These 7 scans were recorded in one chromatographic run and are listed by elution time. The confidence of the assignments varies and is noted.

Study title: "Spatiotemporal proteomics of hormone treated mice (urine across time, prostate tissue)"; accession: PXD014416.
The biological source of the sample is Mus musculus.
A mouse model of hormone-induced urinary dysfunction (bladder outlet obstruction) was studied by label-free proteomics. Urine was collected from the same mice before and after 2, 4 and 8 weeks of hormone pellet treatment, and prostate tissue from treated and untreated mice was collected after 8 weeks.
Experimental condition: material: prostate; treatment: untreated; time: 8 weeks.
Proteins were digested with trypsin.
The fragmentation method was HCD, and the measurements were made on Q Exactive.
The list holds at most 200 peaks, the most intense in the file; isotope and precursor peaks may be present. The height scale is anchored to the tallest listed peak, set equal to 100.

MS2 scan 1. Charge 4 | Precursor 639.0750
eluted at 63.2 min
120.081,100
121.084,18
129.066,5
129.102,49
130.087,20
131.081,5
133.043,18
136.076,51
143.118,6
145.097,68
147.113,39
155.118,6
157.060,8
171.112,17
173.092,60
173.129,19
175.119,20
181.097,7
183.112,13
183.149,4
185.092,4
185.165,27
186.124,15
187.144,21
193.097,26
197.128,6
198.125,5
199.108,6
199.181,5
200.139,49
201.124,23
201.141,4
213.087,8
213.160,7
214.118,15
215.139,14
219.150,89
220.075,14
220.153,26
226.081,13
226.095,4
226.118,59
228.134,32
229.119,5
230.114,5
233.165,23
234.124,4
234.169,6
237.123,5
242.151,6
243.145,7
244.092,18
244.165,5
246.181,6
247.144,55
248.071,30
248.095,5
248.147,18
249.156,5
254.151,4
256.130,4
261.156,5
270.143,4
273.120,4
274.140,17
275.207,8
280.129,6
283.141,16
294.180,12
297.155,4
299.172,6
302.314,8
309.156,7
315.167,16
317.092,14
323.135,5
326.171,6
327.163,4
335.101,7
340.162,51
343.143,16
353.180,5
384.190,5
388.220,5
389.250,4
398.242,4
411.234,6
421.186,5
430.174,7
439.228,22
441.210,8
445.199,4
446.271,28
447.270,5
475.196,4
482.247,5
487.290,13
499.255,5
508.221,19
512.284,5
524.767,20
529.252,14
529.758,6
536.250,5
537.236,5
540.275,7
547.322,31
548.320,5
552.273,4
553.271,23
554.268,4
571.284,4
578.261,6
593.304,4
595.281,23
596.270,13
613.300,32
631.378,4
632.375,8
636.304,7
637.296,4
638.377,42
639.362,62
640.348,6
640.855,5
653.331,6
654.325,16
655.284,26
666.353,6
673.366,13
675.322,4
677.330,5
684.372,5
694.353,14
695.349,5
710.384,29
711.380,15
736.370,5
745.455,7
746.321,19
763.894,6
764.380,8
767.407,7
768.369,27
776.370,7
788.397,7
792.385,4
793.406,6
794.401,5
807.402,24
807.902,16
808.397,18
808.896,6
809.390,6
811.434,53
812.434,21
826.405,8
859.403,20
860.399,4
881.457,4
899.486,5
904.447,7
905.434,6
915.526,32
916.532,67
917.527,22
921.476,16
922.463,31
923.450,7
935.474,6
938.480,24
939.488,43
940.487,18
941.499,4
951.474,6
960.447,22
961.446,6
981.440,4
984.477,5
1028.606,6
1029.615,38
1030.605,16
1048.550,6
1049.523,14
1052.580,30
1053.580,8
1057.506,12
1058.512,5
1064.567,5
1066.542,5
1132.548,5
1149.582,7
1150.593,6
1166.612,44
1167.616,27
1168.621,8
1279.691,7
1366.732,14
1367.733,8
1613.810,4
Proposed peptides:
1. TATPQNVNISC[+57.0215]SLNLQTYTGNKK selected as M+1: 99%
Identified fragments:
| m/z | ion |
|---|---|
| 147.113 | y1 |
| 275.207 | y2 |
| 389.250 | y3 |
| 446.271 | y4 |
| 547.322 | y5 |
| 183.112 | y5(3+) |
| 710.384 | y6 |
| 811.434 | y7 |
| 1052.580 | y9 |
| 1166.612 | y10 |
| 1279.691 | y11 |
| 1366.732 | y12 |
| 763.894 | y13(2+) |
| 807.402 | y14(2+) |
| 173.092 | b2 |
| 274.140 | b3 |
| 499.255 | b5 |
| 613.300 | b6 |
| 826.405 | b8 |
| 939.488 | b9 |
| 1613.810 | b15 |
| 129.102 | y1-18 |
| 130.087 | y1-17 |
| 793.406 | y7-18 |
| 1149.582 | y10-17 |
| 256.130 | b3-18 |
| 353.180 | b4-18 |
| 595.281 | b6-18 |
| 596.270 | b6-17 |
| 694.353 | b7-18 |
| 921.476 | b9-18 |
| 922.463 | b9-17 |
| 145.097 | a2 |
| 270.143 | int. ATP |
| 273.120 | int. TGN |
| 297.155 | int. NIS-18 |
| 315.167 | int. NIS |
| 317.092 | int. SC[+57.0215]S-18 |
| 335.101 | int. SC[+57.0215]S |
| 340.162 | int. PQN |
| 439.228 | int. PQNV |
| 441.210 | int. TPQN |
| 475.196 | int. NISC[+57.0215] |
| 553.271 | int. PQNVN |
| 666.353 | int. PQNVNI |
| 133.043 | imm(C(cam)) |
| 136.076 | imm(Y) |
| 447.270 | y4 iso1 |
| 807.902 | y14(2+) iso1 |
| 808.397 | y14(2+) iso2 |
| 808.896 | y14(2+) iso3 |
| 812.434 | y7 iso1 |
| 940.487 | b9 iso1 |
| 941.499 | b9 iso2 |
| 1053.580 | y9 iso1 |
| 1150.593 | y10-17 iso1 |
| 1167.616 | y10 iso1 |
| 1168.621 | y10 iso2 |
| 1367.733 | y12 iso1 |

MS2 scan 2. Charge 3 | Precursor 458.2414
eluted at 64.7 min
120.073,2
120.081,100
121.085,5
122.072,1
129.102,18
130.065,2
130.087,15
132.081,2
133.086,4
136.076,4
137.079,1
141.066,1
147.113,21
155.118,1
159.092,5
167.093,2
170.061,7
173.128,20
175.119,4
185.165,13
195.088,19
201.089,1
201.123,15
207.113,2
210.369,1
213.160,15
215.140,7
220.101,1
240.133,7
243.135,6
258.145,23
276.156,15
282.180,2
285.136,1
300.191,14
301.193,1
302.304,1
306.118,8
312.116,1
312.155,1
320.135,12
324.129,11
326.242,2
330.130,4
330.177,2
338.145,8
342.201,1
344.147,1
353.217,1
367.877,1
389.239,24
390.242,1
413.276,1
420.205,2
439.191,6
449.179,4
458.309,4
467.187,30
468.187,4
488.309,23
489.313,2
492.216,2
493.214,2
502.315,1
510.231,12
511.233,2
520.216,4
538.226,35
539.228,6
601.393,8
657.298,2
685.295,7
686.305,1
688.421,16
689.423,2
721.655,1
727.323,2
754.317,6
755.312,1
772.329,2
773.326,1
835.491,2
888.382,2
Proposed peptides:
1. HGE[+14.0157]EAFSIVLEK: 55%
2. HGEE[+14.0157]AFSIVLEK: 35%
Identified fragments, assuming the first:
| m/z | ion |
|---|---|
| 147.113 | y1 |
| 276.156 | y2 |
| 389.239 | y3 |
| 488.309 | y4 |
| 601.393 | y5 |
| 688.421 | y6 |
| 835.491 | y7 |
| 195.088 | b2 |
| 338.145 | b3 |
| 467.187 | b4 |
| 538.226 | b5 |
| 685.295 | b6 |
| 772.329 | b7 |
| 129.102 | y1-18 |
| 130.087 | y1-17 |
| 258.145 | y2-18 |
| 320.135 | b3-18 |
| 449.179 | b4-18 |
| 520.216 | b5-18 |
| 754.317 | b7-18 |
| 167.093 | a2 |
| 439.191 | a4 |
| 510.231 | a5 |
| 657.298 | a6 |
| 173.128 | int. SI-28 |
| 185.165 | int. IV-28 |
| 201.089 | int. GE[+14.0157] |
| 201.123 | int. SI |
| 213.160 | int. IV |
| 215.140 | int. LE-28 |
| 243.135 | int. LE |
| 282.180 | int. SIV-18 |
| 300.191 | int. SIV |
| 326.242 | int. IVL |
| 330.130 | int. GE[+14.0157]E |
| 342.201 | int. VLE |
| 344.147 | int. E[+14.0157]EA |
| 413.276 | int. SIVL |
| 120.081 | imm(F) |
| 121.085 | imm(F) iso1 |
| 301.193 | int. SIV iso1 |
| 390.242 | y3 iso1 |
| 468.187 | b4 iso1 |
| 489.313 | y4 iso1 |
| 511.233 | a5 iso1 |
| 539.228 | b5 iso1 |
| 689.423 | y6 iso1 |
| 773.326 | b7 iso1 |

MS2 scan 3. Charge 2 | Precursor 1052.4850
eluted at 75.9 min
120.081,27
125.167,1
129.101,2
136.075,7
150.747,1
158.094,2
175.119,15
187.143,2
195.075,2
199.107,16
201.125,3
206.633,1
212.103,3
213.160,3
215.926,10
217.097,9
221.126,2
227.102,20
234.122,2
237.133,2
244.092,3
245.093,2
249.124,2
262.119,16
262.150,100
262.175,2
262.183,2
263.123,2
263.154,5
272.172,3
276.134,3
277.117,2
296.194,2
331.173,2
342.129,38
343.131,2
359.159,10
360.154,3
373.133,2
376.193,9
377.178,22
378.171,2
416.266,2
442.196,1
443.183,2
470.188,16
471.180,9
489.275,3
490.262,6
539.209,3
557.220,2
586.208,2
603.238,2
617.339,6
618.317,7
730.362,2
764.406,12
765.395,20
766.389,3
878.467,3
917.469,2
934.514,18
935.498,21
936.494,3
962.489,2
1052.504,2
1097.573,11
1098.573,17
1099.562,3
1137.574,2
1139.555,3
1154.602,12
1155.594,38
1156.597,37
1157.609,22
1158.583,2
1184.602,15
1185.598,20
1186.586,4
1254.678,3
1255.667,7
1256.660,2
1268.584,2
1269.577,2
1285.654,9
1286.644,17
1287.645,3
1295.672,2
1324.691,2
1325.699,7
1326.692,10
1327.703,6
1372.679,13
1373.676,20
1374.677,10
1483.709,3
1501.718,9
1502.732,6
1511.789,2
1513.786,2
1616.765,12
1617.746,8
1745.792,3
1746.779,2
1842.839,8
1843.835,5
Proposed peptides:
1. FNPEDQSTSYGIFQIN[+0.9840]SR: 98%
Identified fragments:
| m/z | ion |
|---|---|
| 175.119 | y1 |
| 262.150 | y2 |
| 377.178 | y3 |
| 490.262 | y4 |
| 618.317 | y5 |
| 765.395 | y6 |
| 878.467 | y7 |
| 935.498 | y8 |
| 1098.573 | y9 |
| 1185.598 | y10 |
| 1286.644 | y11 |
| 1373.676 | y12 |
| 1501.718 | y13 |
| 1616.765 | y14 |
| 1745.792 | y15 |
| 262.119 | b2 |
| 603.238 | b5 |
| 1842.839 | b16 |
| 158.094 | y1-17 |
| 360.154 | y3-17 |
| 917.469 | y8-18 |
| 1483.709 | y13-18 |
| 471.180 | b4-17 |
| 586.208 | b5-17 |
| 234.122 | a2 |
| 331.173 | a3 |
| 199.107 | int. PE-28 |
| 212.103 | int. NP |
| 227.102 | int. PE |
| 244.092 | int. DQ |
| 276.134 | int. FQ |
| 342.129 | int. PED |
| 373.133 | int. EDQ |
| 470.188 | int. PEDQ |
| 557.220 | int. PEDQS |
| 120.081 | imm(F) |
| 136.075 | imm(Y) |
| 343.131 | int. PED iso1 |
| 936.494 | y8 iso1 |
| 1287.645 | y11 iso1 |
| 1374.677 | y12 iso1 |
| 1502.732 | y13 iso1 |
| 1843.835 | b16 iso1 |

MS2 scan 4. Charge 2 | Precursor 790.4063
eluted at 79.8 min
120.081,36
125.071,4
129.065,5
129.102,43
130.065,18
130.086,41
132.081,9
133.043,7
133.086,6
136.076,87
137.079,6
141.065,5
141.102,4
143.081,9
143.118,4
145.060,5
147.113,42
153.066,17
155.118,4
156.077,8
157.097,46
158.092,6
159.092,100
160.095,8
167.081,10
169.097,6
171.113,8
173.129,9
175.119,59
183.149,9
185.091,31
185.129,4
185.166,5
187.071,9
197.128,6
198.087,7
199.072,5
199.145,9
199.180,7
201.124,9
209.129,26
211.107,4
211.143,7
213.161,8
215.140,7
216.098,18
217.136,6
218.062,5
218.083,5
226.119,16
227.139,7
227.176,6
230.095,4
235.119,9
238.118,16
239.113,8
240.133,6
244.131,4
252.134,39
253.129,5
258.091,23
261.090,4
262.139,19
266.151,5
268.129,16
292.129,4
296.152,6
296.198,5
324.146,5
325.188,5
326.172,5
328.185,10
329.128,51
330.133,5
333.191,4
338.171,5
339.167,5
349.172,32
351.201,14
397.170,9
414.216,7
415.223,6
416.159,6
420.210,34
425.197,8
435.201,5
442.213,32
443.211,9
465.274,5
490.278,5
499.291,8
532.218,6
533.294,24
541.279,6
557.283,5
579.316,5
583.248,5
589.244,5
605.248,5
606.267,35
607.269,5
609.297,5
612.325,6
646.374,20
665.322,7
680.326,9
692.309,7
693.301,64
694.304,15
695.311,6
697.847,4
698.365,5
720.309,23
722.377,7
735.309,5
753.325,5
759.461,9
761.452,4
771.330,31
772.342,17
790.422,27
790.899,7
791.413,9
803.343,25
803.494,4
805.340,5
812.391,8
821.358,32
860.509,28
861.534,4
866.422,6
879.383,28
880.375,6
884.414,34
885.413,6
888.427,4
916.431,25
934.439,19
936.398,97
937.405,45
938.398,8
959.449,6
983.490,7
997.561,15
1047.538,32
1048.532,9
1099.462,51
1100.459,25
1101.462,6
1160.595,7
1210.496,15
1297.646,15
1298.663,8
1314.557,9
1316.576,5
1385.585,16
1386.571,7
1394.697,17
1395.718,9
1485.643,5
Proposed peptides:
1. IN[-17.0265]GEWHTIILASDK: 70%
Identified fragments:
| m/z | ion |
|---|---|
| 147.113 | y1 |
| 262.139 | y2 |
| 349.172 | y3 |
| 420.210 | y4 |
| 533.294 | y5 |
| 646.374 | y6 |
| 759.461 | y7 |
| 860.509 | y8 |
| 997.561 | y9 |
| 499.291 | y9(2+) |
| 211.107 | b2 |
| 268.129 | b3 |
| 397.170 | b4 |
| 583.248 | b5 |
| 720.309 | b6 |
| 821.358 | b7 |
| 934.439 | b8 |
| 1047.538 | b9 |
| 1160.595 | b10 |
| 129.102 | y1-18 |
| 130.086 | y1-17 |
| 244.131 | y2-18 |
| 490.278 | y9-18(2+) |
| 803.343 | b7-18 |
| 916.431 | b8-18 |
| 240.133 | a3 |
| 159.092 | imm(W) |
| 160.095 | imm(W) iso1 |

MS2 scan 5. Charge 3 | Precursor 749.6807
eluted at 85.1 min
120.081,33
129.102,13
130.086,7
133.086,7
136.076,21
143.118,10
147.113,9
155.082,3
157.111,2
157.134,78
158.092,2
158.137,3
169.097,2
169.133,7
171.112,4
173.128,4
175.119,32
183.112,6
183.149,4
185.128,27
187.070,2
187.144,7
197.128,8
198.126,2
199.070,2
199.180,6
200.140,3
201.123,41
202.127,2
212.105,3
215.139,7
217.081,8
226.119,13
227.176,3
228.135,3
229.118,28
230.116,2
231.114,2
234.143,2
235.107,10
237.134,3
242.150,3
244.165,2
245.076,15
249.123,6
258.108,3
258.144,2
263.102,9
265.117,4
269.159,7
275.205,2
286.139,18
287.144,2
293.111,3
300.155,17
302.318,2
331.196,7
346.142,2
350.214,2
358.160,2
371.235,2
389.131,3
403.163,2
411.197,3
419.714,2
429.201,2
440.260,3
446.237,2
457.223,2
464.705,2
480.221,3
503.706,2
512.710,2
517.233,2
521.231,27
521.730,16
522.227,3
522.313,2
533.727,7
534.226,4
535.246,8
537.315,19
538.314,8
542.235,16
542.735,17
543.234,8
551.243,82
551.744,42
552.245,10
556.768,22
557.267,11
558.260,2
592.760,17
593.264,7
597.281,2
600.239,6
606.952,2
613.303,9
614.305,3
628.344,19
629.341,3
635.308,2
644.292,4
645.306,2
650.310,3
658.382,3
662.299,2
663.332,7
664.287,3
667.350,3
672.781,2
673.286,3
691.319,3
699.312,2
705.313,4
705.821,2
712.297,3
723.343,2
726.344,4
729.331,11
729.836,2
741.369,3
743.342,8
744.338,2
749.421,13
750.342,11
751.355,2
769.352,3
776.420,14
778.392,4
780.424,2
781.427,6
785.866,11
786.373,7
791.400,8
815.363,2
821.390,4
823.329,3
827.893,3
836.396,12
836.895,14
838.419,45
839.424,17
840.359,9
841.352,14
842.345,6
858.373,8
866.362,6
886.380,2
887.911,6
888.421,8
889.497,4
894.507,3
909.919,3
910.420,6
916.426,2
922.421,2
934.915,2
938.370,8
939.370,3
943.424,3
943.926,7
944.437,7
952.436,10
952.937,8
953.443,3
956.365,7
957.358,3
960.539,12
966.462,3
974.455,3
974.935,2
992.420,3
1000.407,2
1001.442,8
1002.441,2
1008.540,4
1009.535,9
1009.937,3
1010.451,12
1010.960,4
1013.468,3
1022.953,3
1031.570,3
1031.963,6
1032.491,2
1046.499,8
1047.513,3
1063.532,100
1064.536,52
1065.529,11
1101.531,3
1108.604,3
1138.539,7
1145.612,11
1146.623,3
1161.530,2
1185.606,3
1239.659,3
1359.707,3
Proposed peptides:
1. ALDEFTIIQDPQPQYQFR, carrying a calcium ion in place of two protons (+37.947 Da) at an undetermined site: 90%
Identified fragments:
| m/z | ion |
|---|---|
| 175.119 | y1 |
| 613.303 | y4 |
| 741.369 | y5 |
| 838.419 | y6 |
| 419.714 | y6(2+) |
| 1063.532 | y8 |
| 672.781 | y10(2+) |
| 729.331 | y11(2+) |
| 785.866 | y12(2+) |
| 836.396 | y13(2+) |
| 909.919 | y14(2+) |
| 974.455 | y15(2+) |
| 1031.963 | y16(2+) |
| 185.128 | b2 |
| 300.155 | b3 |
| 429.201 | b4 |
| 158.092 | y1-17 |
| 821.390 | y6-17 |
| 411.197 | y6-17(2+) |
| 1046.499 | y8-17 |
| 600.239 | y9-17(2+) |
| 1022.953 | y16-18(2+) |
| 558.260 | b5-18 |
| 157.134 | a2 |
| 358.160 | int. LDE |
| 120.081 | imm(F) |
| 136.076 | imm(Y) |
| 158.137 | a2 iso1 |
| 614.305 | y4 iso1 |
| 673.286 | y10(2+) iso1 |
| 729.836 | y11(2+) iso1 |
| 786.373 | y12(2+) iso1 |
| 836.895 | y13(2+) iso1 |
| 839.424 | y6 iso1 |
| 910.420 | y14(2+) iso1 |
| 1064.536 | y8 iso1 |

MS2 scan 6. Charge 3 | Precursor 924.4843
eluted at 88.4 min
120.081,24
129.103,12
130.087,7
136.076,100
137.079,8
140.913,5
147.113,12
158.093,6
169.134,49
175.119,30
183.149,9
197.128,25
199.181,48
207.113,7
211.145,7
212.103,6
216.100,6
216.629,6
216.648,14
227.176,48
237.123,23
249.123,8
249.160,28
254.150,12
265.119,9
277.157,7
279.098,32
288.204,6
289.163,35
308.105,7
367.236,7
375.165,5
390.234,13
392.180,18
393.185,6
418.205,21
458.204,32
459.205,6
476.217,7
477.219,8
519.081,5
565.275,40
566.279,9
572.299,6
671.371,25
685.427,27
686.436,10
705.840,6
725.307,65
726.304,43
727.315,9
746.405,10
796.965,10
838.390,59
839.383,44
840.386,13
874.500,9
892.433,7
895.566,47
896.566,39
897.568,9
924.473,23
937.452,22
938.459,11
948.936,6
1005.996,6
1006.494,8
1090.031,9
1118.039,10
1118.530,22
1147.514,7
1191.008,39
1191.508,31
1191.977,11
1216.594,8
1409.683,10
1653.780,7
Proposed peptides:
1. LILPVGPAGGN[+0.9840]QMLEQYDKLQDGSVK: 50%
2. LILPVGPAGGNQ[+0.9840]MLEQYDKLQDGSVK: 15%
3. LILPVGPAGGNQMLEQ[+0.9840]YDKLQDGSVK: 10%
Identified fragments, assuming the first:
| m/z | ion |
|---|---|
| 147.113 | y1 |
| 390.234 | y4 |
| 746.405 | y7 |
| 874.500 | y8 |
| 1409.683 | y12 |
| 1090.031 | y20(2+) |
| 1118.530 | y21(2+) |
| 1216.594 | y23(2+) |
| 227.176 | b2 |
| 129.103 | y1-18 |
| 130.087 | y1-17 |
| 199.181 | a2 |
| 254.150 | int. PVG |
| 367.236 | int. LPVG |
| 136.076 | imm(Y) |
| 137.079 | imm(Y) iso1 |

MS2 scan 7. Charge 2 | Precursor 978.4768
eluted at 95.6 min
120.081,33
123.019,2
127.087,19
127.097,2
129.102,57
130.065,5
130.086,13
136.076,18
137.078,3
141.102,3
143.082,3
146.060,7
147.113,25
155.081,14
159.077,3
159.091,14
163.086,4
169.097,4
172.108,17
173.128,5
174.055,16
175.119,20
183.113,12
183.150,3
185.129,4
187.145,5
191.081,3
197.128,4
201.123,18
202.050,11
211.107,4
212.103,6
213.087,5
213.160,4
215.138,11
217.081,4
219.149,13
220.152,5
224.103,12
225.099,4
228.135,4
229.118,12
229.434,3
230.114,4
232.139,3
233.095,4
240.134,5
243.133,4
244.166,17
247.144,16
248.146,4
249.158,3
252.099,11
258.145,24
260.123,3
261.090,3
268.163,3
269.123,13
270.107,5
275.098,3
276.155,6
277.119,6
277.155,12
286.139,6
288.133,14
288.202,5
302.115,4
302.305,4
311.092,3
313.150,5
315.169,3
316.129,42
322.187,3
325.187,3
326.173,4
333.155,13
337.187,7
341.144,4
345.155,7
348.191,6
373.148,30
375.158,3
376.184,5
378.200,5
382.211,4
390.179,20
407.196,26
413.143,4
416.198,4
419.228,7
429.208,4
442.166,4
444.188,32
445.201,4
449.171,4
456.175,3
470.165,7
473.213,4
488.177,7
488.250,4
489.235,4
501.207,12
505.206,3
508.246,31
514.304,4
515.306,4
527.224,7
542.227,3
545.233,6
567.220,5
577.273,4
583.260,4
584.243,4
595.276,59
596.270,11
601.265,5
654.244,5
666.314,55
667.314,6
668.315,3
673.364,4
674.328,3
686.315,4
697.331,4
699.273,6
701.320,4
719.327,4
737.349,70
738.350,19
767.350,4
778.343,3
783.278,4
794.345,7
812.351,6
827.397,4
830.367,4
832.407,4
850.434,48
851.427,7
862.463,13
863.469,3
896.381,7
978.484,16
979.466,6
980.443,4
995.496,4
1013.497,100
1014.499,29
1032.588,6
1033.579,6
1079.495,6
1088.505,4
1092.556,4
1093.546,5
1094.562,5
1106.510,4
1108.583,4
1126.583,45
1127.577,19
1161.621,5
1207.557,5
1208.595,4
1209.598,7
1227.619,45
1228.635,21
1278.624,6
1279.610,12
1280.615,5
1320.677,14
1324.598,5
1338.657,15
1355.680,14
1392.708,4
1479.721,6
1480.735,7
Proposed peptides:
1. IDGPW[+31.9898]QTIYLAASTMEK: 90%
Identified fragments:
| m/z | ion |
|---|---|
| 147.113 | y1 |
| 276.155 | y2 |
| 407.196 | y3 |
| 508.246 | y4 |
| 595.276 | y5 |
| 666.314 | y6 |
| 737.349 | y7 |
| 850.434 | y8 |
| 1013.497 | y9 |
| 1126.583 | y10 |
| 1227.619 | y11 |
| 1355.680 | y12 |
| 229.118 | b2 |
| 286.139 | b3 |
| 601.265 | b5 |
| 830.367 | b7 |
| 1106.510 | b9 |
| 129.102 | y1-18 |
| 130.086 | y1-17 |
| 995.496 | y9-18 |
| 1338.657 | y12-17 |
| 827.397 | y14-17(2+) |
| 211.107 | b2-18 |
| 812.351 | b7-18 |
| 1088.505 | b9-18 |
| 201.123 | a2 |
| 258.145 | a3 |
| 127.087 | int. GP-28 |
| 143.082 | int. AA |
| 155.081 | int. GP |
| 159.077 | int. AS |
| 185.129 | int. LA |
| 187.145 | int. TI-28 |
| 197.128 | int. TI-18 |
| 212.103 | int. QT-18 |
| 215.138 | int. TI |
| 230.114 | int. QT |
| 233.095 | int. TM |
| 249.158 | int. IY-28 |
| 260.123 | int. AST |
| 261.090 | int. ME |
| 270.107 | int. DGP |
| 277.155 | int. IY |
| 288.133 | int. PW[+31.9898]-28 |
| 316.129 | int. PW[+31.9898] |
| 348.191 | int. YLA |
| 373.148 | int. GPW[+31.9898] |
| 378.200 | int. TIY |
| 419.228 | int. YLAA |
| 444.188 | int. PW[+31.9898]Q |
| 449.171 | int. STME |
| 488.177 | int. DGPW[+31.9898] |
| 501.207 | int. GPW[+31.9898]Q |
| 545.233 | int. PW[+31.9898]QT |
| 136.076 | imm(Y) |
| 159.091 | imm(W) |
| 137.078 | imm(Y) iso1 |
| 667.314 | y6 iso1 |
| 668.315 | y6 iso2 |
| 738.350 | y7 iso1 |
| 1014.499 | y9 iso1 |
| 1127.577 | y10 iso1 |